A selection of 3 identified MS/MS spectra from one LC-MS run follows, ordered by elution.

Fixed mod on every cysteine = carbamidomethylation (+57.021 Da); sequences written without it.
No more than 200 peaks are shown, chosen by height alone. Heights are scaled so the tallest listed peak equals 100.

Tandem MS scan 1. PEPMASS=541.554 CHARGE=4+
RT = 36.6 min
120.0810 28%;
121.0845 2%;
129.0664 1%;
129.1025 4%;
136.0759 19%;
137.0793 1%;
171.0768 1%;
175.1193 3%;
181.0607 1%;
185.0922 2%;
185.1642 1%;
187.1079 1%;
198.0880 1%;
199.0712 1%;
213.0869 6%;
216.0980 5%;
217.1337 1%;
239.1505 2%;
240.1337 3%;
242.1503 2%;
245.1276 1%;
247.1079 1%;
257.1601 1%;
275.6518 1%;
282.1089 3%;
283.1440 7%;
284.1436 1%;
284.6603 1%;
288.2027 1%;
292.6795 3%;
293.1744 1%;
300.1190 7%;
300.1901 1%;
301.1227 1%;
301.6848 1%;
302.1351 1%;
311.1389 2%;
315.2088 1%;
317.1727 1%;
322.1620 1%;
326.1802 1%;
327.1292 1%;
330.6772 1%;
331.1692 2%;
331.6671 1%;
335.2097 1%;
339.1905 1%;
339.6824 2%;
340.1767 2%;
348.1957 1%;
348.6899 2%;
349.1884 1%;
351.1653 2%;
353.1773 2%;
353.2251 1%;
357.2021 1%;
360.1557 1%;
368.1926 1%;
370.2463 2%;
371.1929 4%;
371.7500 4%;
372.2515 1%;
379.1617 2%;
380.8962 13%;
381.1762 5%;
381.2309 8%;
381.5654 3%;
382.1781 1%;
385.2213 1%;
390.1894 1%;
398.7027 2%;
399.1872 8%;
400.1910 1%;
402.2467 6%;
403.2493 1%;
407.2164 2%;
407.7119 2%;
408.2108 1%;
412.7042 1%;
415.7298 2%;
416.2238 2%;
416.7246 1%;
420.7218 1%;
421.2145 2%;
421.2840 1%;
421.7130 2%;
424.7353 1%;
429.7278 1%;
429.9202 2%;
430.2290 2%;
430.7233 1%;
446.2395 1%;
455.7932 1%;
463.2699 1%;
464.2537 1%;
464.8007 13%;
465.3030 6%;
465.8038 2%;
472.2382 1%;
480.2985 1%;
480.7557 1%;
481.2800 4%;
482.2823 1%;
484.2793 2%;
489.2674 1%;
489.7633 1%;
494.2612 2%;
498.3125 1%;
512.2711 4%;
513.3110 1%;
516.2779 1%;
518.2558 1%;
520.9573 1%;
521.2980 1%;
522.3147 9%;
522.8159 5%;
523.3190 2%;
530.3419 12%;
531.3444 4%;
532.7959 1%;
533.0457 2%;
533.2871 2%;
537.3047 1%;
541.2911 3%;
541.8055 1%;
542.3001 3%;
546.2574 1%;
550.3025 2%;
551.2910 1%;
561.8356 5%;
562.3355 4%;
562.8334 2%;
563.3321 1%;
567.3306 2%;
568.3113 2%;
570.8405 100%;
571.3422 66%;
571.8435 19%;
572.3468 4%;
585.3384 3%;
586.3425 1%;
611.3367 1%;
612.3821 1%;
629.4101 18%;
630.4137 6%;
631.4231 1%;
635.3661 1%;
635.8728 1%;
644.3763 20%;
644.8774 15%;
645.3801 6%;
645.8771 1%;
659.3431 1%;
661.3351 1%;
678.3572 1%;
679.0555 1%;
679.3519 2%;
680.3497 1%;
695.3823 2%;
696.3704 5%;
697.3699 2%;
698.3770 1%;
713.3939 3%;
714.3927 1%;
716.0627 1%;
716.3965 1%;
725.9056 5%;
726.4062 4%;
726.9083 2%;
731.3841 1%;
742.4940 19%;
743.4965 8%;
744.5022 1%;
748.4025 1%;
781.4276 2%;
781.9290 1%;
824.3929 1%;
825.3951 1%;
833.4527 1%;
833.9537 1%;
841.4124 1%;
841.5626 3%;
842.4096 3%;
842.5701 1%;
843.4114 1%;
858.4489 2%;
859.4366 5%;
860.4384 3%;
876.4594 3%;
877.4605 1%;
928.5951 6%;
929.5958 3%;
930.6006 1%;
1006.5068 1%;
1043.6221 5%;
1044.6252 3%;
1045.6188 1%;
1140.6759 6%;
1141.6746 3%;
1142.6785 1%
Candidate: QKLQSQYFPDSVIVKNIR (secure)
Molecular formula: C98H159N27O28
Matched intensity: 84%
Cleavages seen: 17 of 17
Precursor neutral mass: 2162.187 Da
Assignments: 570.8405 -> y_10++, 571.3422 -> y_10++ 13C, 120.0810 -> b_2-H2O++, 644.3763 -> y_11++, 571.8435 -> y_10++ 13C2, 742.4940 -> y_6, 136.0759 -> imm(Y), 629.4101 -> y_5, 644.8774 -> y_11++ 13C, 380.8962 -> y_10+++, 464.8007 -> y_8++, 530.3419 -> y_4, 522.3147 -> y_9++, 381.2309 -> y_10+++ 13C, 743.4965 -> y_6 13C, 399.1872 -> internal PDSV, 283.1440 -> internal YF-CO, 300.1190 -> internal PDS, 213.0869 -> internal PD, 928.5951 -> y_8, 465.3030 -> y_8++ 13C, 630.4137 -> y_5 13C, 1140.6759 -> y_10, 645.3801 -> y_11++ 13C2, 402.2467 -> y_3, 696.3704 -> b_6-NH3, 561.8356 -> y_10-H2O++, 859.4366 -> b_7-NH3, 522.8159 -> y_9++ 13C, 216.0980 -> internal QS, 1043.6221 -> y_9, 725.9056 -> y_12++, 562.3355 -> y_10-H2O++ 13C, 726.4062 -> y_12++ 13C, 481.2800 -> b_4-NH3, 531.3444 -> y_4 13C, 371.7500 -> y_6++, 572.3468 -> y_10++ 13C3, 512.2711 -> b_8++, 1141.6746 -> y_10 13C, 713.3939 -> b_6, 585.3384 -> b_5, 841.5626 -> y_7, 1044.6252 -> y_9 13C, 282.1089 -> internal PDS-H2O, 381.5654 -> y_10+++ 13C2, 240.1337 -> b_2-NH3, 929.5958 -> y_8 13C, 860.4384 -> b_7-NH3 13C, 175.1193 -> y_1, 876.4594 -> b_7, 858.4489 -> b_7-H2O, 695.3823 -> b_6-H2O, 429.9202 -> y_11+++, 568.3113 -> b_5-NH3, 185.0922 -> internal PD-CO, 242.1503 -> internal LQ, 239.1505 -> b_2-H2O, 567.3306 -> b_5-H2O, 697.3699 -> b_6-NH3 13C, 726.9083 -> y_12++ 13C2, 370.2463 -> b_3, 465.8038 -> y_8++ 13C2, 562.8334 -> y_10-H2O++ 13C2, 484.2793 -> y_12+++, 523.3190 -> y_9++ 13C2, 348.6899 -> b_6-NH3++, 781.4276 -> y_13-NH3++, 379.1617 -> internal SQY, 311.1389 -> internal YF, 877.4605 -> b_7 13C, 611.3367 -> internal PDSVIV, 137.0793 -> imm(Y) 13C, 714.3927 -> b_6 13C, 348.1957 -> b_6-H2O++, 744.5022 -> y_6 13C2, 429.7278 -> b_7-H2O++, 400.1910 -> internal PDSV 13C, 357.2021 -> b_6++, 842.5701 -> y_7 13C, 1142.6785 -> y_10 13C2, 293.1744 -> b_5++, 482.2823 -> b_4-NH3 13C, 198.0880 -> internal QS-H2O, 635.8728 -> y_11-H2O++ 13C, 480.2985 -> b_4-H2O, 288.2027 -> y_2, 781.9290 -> y_13-NH3++ 13C, 403.2493 -> y_3 13C, 1006.5068 -> b_8-NH3, 513.3110 -> y_4-NH3, 360.1557 -> internal FPD, 372.2515 -> y_6++ 13C, 300.1901 -> internal SVI, 421.2840 -> y_7++, 315.2088 -> y_5++, 217.1337 -> internal FP-CO, 301.1227 -> internal PDS 13C, 635.3661 -> y_11-H2O++, 833.4527 -> y_14++, 645.8771 -> y_11++ 13C3, 631.4231 -> y_5 13C2, 698.3770 -> b_6-NH3 13C2, 612.3821 -> y_5-NH3, 284.6603 -> b_5-NH3++, 385.2213 -> y_3-NH3, 302.1351 -> internal DSV, 833.9537 -> y_14++ 13C, 586.3425 -> b_5 13C, 930.6006 -> y_8 13C2, 257.1601 -> b_2, 187.1079 -> internal SV, 349.1884 -> b_6-NH3++ 13C, 245.1276 -> internal FP, 563.3321 -> y_10-H2O++ 13C3, 679.0555 -> y_17+++, 455.7932 -> y_8-H2O++

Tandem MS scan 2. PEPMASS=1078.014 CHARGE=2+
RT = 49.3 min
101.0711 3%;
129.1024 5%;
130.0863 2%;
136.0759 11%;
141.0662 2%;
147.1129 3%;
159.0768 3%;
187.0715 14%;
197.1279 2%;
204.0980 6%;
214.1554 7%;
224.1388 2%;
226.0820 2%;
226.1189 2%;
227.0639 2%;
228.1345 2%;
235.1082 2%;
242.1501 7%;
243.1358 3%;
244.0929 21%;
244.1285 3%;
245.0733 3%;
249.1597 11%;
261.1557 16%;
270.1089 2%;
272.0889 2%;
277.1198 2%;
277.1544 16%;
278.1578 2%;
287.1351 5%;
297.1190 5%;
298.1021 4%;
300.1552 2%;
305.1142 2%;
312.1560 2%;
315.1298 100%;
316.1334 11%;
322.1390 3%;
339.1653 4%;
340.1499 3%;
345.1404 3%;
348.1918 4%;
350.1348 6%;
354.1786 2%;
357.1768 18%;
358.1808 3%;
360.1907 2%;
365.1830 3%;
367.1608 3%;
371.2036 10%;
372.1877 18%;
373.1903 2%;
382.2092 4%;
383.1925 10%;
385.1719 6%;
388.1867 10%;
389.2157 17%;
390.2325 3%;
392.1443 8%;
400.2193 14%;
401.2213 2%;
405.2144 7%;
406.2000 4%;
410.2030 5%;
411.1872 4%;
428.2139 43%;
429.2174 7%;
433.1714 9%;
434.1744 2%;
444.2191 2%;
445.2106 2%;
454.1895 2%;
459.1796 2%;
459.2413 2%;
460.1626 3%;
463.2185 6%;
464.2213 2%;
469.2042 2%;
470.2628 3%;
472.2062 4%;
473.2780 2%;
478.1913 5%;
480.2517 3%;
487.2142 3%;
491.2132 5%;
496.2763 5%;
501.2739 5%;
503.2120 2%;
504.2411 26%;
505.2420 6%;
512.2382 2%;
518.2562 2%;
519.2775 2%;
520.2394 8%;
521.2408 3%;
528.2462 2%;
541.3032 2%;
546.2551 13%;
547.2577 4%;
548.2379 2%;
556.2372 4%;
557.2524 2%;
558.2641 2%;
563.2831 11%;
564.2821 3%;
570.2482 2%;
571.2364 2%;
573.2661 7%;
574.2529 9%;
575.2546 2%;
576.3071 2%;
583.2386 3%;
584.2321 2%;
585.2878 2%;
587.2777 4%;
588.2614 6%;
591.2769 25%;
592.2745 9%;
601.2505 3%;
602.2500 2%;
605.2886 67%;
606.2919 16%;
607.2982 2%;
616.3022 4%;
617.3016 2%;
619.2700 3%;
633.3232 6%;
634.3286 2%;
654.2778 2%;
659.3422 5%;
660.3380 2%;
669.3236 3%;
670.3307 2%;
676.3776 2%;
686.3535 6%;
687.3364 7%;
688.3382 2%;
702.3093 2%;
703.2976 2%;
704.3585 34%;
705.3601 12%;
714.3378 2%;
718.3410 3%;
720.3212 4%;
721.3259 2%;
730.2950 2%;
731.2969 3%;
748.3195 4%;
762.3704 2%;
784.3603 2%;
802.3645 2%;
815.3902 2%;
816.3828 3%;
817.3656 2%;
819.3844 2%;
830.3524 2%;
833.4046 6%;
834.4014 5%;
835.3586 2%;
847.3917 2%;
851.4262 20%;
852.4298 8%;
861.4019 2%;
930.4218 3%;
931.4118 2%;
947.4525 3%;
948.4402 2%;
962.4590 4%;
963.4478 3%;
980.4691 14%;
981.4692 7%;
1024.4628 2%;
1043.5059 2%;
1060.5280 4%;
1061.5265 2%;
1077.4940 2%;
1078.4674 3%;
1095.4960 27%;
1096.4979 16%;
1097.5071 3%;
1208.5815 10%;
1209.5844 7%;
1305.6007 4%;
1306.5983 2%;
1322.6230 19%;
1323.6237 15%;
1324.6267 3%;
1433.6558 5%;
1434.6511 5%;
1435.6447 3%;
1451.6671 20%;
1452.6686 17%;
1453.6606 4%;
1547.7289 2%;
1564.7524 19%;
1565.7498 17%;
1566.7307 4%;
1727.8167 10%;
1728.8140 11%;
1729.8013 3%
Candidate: ADQLYLENIDEFVTDQNK (secure)
Molecular formula: C94H143N23O35
Matched intensity: 79%
Cleavages seen: 16 of 17
Precursor neutral mass: 2154.013 Da
Assignments: 315.1298 -> b_3, 605.2886 -> y_5, 428.2139 -> b_4, 704.3585 -> b_6, 1095.4960 -> y_9, 504.2411 -> y_4, 591.2769 -> b_5, 244.0929 -> internal DQ, 1451.6671 -> b_12, 851.4262 -> y_7, 1322.6230 -> y_11, 1564.7524 -> y_13, 372.1877 -> y_3-NH3, 357.1768 -> internal DQL, 1565.7498 -> y_13 13C, 389.2157 -> y_3, 1452.6686 -> b_12 13C, 261.1557 -> y_2, 606.2919 -> y_5 13C, 1096.4979 -> y_9 13C, 277.1544 -> internal LY, 1323.6237 -> y_11 13C, 980.4691 -> y_8, 187.0715 -> b_2, 400.2193 -> a_4, 705.3601 -> b_6 13C, 316.1334 -> b_3 13C, 249.1597 -> internal LY-CO, 136.0759 -> imm(Y), 1728.8140 -> y_14 13C, 563.2831 -> a_5, 371.2036 -> y_3-H2O, 388.1867 -> internal YLE-H2O, 1208.5815 -> y_10, 1727.8167 -> y_14, 574.2529 -> b_5-NH3, 520.2394 -> internal DQLY, 392.1443 -> internal DEF, 852.4298 -> y_7 13C, 242.1501 -> internal QL, 573.2661 -> b_5-H2O, 405.2144 -> internal QLY, 429.2174 -> b_4 13C, 981.4692 -> y_8 13C, 1209.5844 -> y_10 13C, 214.1554 -> internal QL-CO, 687.3364 -> b_6-NH3, 505.2420 -> y_4 13C, 833.4046 -> b_7, 588.2614 -> y_5-NH3, 463.2185 -> internal FVTD, 686.3535 -> b_6-H2O, 1434.6511 -> b_12-NH3, 1433.6558 -> b_12-H2O, 297.1190 -> b_3-H2O, 287.1351 -> a_3, 491.2132 -> internal DEFV, 410.2030 -> b_4-H2O, 129.1024 -> y_1-H2O, 834.4014 -> b_7 13C, 962.4590 -> y_8-H2O, 1305.6007 -> y_11-NH3, 411.1872 -> b_4-NH3, 587.2777 -> y_5-H2O, 1060.5280 -> b_9, 1453.6606 -> b_12 13C2, 298.1021 -> b_3-NH3, 472.2062 -> internal ENID, 406.2000 -> internal YLE, 348.1918 -> internal FVT, 487.2142 -> y_4-NH3, 345.1404 -> internal TDQ, 816.3828 -> b_7-NH3, 358.1808 -> internal DQL 13C, 930.4218 -> b_8-NH3, 243.1358 -> internal LE, 963.4478 -> y_8-NH3, 244.1285 -> y_2-NH3, 521.2408 -> internal DQLY 13C, 470.2628 -> internal LENI, 1435.6447 -> b_12-NH3 13C, 101.0711 -> imm(Q), 1097.5071 -> y_9 13C2, 564.2821 -> a_5 13C, 947.4525 -> b_8, 147.1129 -> y_1, 1324.6267 -> y_11 13C2, 159.0768 -> a_2, 1061.5265 -> b_9 13C, 1547.7289 -> y_13-NH3, 278.1578 -> internal LY 13C, 688.3382 -> b_6-NH3 13C, 1306.5983 -> y_11-NH3 13C, 228.1345 -> internal NI, 401.2213 -> a_4 13C, 575.2546 -> b_5-NH3 13C, 373.1903 -> y_3-NH3 13C, 519.2775 -> internal LYLE, 815.3902 -> b_7-H2O, 277.1198 -> internal EF, 130.0863 -> y_1-NH3, 1043.5059 -> b_9-NH3, 464.2213 -> internal FVTD 13C, 607.2982 -> y_5 13C2

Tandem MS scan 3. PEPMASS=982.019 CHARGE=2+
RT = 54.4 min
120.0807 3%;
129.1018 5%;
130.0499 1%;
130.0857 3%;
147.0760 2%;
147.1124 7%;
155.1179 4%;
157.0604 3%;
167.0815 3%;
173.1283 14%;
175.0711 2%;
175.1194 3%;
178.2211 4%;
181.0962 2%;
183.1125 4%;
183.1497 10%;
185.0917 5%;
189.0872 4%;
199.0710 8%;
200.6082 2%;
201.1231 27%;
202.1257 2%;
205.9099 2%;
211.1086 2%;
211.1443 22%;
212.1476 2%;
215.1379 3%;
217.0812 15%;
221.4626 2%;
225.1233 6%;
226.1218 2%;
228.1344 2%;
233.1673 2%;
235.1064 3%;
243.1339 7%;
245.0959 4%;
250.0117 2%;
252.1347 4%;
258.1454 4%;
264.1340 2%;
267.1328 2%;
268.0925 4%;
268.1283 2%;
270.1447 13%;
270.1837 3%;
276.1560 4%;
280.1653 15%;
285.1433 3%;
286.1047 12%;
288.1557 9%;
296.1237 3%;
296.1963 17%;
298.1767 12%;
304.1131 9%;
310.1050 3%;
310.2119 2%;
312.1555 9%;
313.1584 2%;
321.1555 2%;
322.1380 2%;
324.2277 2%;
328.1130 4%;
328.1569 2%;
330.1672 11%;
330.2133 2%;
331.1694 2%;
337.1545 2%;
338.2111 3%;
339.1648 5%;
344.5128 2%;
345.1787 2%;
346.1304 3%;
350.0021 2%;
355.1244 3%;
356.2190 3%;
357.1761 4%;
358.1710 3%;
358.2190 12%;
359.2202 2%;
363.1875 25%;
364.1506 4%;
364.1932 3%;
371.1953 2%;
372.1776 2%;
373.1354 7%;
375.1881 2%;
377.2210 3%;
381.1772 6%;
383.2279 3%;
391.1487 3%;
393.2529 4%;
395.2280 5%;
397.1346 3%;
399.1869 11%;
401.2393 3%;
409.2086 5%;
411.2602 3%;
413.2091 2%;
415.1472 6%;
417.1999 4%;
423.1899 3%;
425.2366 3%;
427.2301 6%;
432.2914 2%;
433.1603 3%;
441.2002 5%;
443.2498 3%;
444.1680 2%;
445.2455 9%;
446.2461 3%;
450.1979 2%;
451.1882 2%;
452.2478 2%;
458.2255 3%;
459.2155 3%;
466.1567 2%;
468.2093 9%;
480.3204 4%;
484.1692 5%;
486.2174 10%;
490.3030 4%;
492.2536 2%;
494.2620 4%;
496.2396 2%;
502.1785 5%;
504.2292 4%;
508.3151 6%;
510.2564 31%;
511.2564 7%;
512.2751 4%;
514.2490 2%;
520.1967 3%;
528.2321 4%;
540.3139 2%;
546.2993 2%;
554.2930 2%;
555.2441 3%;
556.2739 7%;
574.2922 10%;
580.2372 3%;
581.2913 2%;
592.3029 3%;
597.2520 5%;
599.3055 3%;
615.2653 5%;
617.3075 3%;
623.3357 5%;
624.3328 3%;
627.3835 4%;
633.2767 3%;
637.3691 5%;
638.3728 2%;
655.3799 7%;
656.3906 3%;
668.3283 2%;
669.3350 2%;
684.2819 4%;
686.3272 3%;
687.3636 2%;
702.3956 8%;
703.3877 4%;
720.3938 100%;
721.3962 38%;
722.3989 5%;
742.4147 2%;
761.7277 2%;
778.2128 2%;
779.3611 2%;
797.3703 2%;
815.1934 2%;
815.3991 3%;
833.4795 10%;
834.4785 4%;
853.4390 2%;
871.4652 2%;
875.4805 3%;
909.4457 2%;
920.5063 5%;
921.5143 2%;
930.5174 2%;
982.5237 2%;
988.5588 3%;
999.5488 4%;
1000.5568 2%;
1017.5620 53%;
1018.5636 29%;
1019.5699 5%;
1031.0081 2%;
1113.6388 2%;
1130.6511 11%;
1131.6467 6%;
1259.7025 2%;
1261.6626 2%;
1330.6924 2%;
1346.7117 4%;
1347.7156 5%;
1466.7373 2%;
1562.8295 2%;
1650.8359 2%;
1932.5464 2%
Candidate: LSLSSESELPSLPLFSEK (secure)
Molecular formula: C88H143N19O31
Matched intensity: 63%
Cleavages seen: 14 of 17
Precursor neutral mass: 1962.023 Da
Assignments: 720.3938 -> y_6, 1017.5620 -> y_9, 721.3962 -> y_6 13C, 510.2564 -> y_4, 1018.5636 -> y_9 13C, 201.1231 -> b_2, 363.1875 -> y_3, 211.1443 -> internal LP, 296.1963 -> b_3-H2O, 280.1653 -> internal LPS-H2O, 217.0812 -> internal SE, 173.1283 -> a_2, 270.1447 -> internal SLS-H2O, 298.1767 -> internal LPS, 286.1047 -> internal SSE-H2O, 330.1672 -> internal SEL, 1130.6511 -> y_10, 833.4795 -> y_7, 183.1497 -> internal LP-CO, 445.2455 -> internal PLFS, 304.1131 -> internal SSE, 312.1555 -> internal SEL-H2O, 288.1557 -> internal SLS, 199.0710 -> internal SE-H2O, 147.1124 -> y_1, 511.2564 -> y_4 13C, 243.1339 -> internal EL, 655.3799 -> internal PSLPLF, 1131.6467 -> y_10 13C, 508.3151 -> internal PSLPL, 225.1233 -> internal EL-H2O, 623.3357 -> y_5, 129.1018 -> y_1-H2O, 1019.5699 -> y_9 13C2, 395.2280 -> internal PSLP, 722.3989 -> y_6 13C2, 1347.7156 -> y_12 13C, 920.5063 -> y_8, 185.0917 -> internal PS, 1346.7117 -> y_12, 834.4785 -> y_7 13C, 364.1506 -> internal FSE, 183.1125 -> b_2-H2O, 417.1999 -> internal LSSE, 189.0872 -> internal SE-CO, 258.1454 -> y_2-H2O, 276.1560 -> y_2, 999.5488 -> y_9-H2O, 120.0807 -> imm(F), 235.1064 -> internal FS, 391.1487 -> internal SSES, 167.0815 -> internal PS-H2O, 157.0604 -> internal SS-H2O, 364.1932 -> y_3 13C, 215.1379 -> internal EL-CO, 383.2279 -> b_4-H2O, 599.3055 -> b_6-H2O, 411.2602 -> internal LPSL, 446.2461 -> internal PLFS 13C, 617.3075 -> b_6, 401.2393 -> b_4, 686.3272 -> b_7-H2O, 130.0857 -> y_1-NH3, 175.0711 -> internal SS, 313.1584 -> internal SEL-H2O 13C, 212.1476 -> internal LP 13C, 1000.5568 -> y_9-H2O 13C, 345.1787 -> y_3-H2O, 492.2536 -> y_4-H2O, 324.2277 -> internal LPL, 147.0760 -> internal SS-CO, 921.5143 -> y_8 13C, 202.1257 -> b_2 13C, 1259.7025 -> y_11, 331.1694 -> internal SEL 13C, 375.1881 -> internal SLSS

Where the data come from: Sample details: run type: standard. The data were collected using HCD fragmentation. Material: synthetic peptides.